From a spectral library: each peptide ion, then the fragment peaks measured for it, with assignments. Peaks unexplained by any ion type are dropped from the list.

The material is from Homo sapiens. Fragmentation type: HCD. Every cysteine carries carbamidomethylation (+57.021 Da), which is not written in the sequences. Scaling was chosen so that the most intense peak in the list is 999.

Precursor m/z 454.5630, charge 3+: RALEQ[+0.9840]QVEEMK
101.072	316	Imm-Q
102.056	902	Imm-E
104.054	216	Imm-M
129.103	621	y1-H2O
130.087	343	y1-NH3
147.113	583	y1
201.124	358	int(VE-CO)
228.146	363	b2
229.118	182	int(VE)
241.082	257	int(EQ[+0.9840]-H2O)
259.094	259	int(EQ[+0.9840])
278.154	605	y2
313.235	428	a3
341.229	876	b3
358.161	230	int(VEE)
389.187	243	y3-H2O
407.195	203	y3
442.280	258	a4
470.273	999	b4
518.228	342	y4-H2O
536.240	609	y4
571.322	238	a5
599.317	574	b5
635.308	448	y5
727.374	352	b6
746.339	214	y6-NH3
Confidence: almost certain